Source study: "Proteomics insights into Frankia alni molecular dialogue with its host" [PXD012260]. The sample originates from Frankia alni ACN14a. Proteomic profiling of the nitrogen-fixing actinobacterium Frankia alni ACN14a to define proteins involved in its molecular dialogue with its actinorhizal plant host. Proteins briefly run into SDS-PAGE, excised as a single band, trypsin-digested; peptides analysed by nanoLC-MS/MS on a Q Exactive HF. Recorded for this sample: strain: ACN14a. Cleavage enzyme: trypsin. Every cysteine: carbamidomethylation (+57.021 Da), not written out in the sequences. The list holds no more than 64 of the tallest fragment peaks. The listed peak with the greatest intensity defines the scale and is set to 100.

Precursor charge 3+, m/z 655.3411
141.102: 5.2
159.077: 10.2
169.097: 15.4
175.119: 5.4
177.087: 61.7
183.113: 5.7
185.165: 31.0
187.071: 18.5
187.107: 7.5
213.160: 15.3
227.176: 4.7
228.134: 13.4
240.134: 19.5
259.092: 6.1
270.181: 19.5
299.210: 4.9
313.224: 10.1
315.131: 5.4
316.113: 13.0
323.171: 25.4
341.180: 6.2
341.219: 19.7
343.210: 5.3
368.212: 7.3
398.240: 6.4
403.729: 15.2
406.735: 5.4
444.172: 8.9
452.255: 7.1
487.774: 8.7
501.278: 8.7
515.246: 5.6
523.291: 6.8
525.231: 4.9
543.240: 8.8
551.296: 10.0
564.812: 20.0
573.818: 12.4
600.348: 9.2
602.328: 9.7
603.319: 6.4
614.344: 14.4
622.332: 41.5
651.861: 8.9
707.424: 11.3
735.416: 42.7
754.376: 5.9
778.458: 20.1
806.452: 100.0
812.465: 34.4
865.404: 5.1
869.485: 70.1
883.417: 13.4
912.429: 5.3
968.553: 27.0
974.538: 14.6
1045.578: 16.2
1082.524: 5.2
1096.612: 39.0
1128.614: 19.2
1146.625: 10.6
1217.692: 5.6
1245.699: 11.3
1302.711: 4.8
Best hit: RPAPEAIAPAATVGAGEEVSA
Match confidence: confident
Alternatives: n/a
PTMs: none; Molecular formula: C84H138N24O30; Matched intensity: 58%; Backbone bonds with an ion: 11 of 20; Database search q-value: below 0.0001; Protein match: Large ribosomal subunit protein uL3 (rplC, Q0RRS1); Location: 214-234; Species: Frankia alni; Measured neutral mass: 1963.001 Da; Order taken from the database: R1-E5, A15-V19, S20-A21
Fragment assignments:
141.102 → int. PA-CO
159.077 → y2-H2O
169.097 → int. PA
177.087 → y2
187.071 → int. GE
187.107 → int. VS
228.134 → int. VGA
240.134 → int. APA
259.092 → int. EE
315.131 → int. GAGE
316.113 → int. GEE
341.180 → int. PAAT
368.212 → b7^2+
403.729 → b8^2+
452.255 → b9^2+
487.774 → b10^2+
523.291 → b11^2+
551.296 → b5
564.812 → b12-H2O^2+
573.818 → b12^2+
614.344 → b13-H2O^2+
622.332 → b6
651.861 → b14^2+
707.424 → a7
735.416 → b7
778.458 → a8
806.452 → b8
974.538 → b10
1045.578 → b11
1128.614 → b12-H2O
1146.625 → b12
1217.692 → a13
1245.699 → b13
1302.711 → b14
Looks chimeric with: LVGAVGPLTGTPAR, charge 2, m/z 654.89; its peaks: y1 175.119, b2 213.160, b3 270.181, b4 341.219, y3 343.210, y5 501.278, y6 602.328, y8 812.465, y9 869.485, y10 968.553, y12 1096.612